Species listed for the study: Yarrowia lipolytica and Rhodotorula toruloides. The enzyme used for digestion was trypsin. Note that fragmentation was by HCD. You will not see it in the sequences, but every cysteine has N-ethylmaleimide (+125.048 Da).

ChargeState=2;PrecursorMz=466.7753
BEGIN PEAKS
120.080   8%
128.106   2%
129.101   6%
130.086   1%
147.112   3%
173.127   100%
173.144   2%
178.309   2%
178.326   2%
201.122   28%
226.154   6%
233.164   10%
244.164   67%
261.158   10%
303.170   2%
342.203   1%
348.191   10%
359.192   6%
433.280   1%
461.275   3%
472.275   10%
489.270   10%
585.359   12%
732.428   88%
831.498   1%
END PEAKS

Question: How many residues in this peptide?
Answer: 8 residues long.

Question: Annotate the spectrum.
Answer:
- y1, 147.112
- y2, 244.164
- y3, 359.192
- y4, 472.275
- y5, 585.359
- y6, 732.428
- y7, 831.498
- b2, 201.122
- b3, 348.191
- b4, 461.275
- y1-H2O, 129.101
- y1-NH3, 130.086
- y2-H2O, 226.154
- a2, 173.127
- a4, 433.280
- int. FI-CO, 233.164
- int. FI, 261.158
- int. IID, 342.203
- int. FIID, 489.270
- F immonium, 120.080

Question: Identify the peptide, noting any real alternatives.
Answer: TVFIIDPK - high, 99%

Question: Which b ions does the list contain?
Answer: b2, b3 and b4.